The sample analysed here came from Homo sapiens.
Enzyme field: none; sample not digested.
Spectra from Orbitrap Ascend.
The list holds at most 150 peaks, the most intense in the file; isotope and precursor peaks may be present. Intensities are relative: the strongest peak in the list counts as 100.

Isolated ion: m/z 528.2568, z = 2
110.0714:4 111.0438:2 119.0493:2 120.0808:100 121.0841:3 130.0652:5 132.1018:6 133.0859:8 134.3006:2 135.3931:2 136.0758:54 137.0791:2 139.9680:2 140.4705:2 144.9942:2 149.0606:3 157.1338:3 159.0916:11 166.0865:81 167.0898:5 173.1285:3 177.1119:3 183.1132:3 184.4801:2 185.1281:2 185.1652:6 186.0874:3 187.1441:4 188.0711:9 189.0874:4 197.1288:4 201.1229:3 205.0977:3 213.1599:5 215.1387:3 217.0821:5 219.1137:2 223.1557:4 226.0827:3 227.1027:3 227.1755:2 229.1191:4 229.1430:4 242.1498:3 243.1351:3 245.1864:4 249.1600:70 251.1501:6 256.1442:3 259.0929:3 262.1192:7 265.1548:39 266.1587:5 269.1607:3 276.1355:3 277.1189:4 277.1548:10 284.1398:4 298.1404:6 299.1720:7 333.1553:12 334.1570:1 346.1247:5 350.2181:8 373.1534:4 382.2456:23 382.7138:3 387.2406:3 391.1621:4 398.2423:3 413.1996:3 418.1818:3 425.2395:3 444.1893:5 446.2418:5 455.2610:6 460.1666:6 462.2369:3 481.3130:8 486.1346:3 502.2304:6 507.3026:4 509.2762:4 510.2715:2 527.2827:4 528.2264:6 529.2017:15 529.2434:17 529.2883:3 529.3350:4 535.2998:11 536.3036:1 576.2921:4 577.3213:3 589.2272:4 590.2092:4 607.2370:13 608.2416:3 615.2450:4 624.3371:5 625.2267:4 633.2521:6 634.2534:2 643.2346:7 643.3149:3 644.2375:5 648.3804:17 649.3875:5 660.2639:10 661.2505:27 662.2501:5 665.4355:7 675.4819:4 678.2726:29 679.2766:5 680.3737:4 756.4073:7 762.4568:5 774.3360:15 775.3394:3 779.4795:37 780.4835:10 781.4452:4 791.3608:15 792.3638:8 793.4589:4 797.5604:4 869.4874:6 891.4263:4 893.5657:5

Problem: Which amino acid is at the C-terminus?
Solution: The residue is phenylalanine (F).

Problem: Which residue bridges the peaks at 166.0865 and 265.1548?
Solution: The match is valine (V): gap 99.0683, residue mass 99.0684.

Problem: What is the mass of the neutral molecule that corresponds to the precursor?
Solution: In daltons, 1054.499, from (m/z − 1.00728) × 2.

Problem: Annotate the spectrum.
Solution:
166.09 → y1 +F
265.15 → y2 +V
217.08 → b2 +SE
346.12 → b3 +E
460.17 → b4 +N
607.24 → b5 +F
678.27 → b6 +A
791.36 → b7 +I
589.23 → b5-H2O
590.21 → b5-NH3
660.26 → b6-H2O
661.25 → b6-NH3
774.34 → b7-NH3
189.09 → a2
333.16 → internal NFA
373.15 → internal ENF-H2O
391.16 → internal ENF
446.24 → internal NFAI
120.08 → imm(F)
121.08 → imm(F) M+1
167.09 → y1 M+1
266.16 → y2 M+1
334.16 → internal NFA M+1
608.24 → b5 M+1
662.25 → b6-NH3 M+1
679.28 → b6 M+1
775.34 → b7-NH3 M+1
792.36 → b7 M+1

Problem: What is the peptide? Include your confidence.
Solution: SEENFAIVF 0.99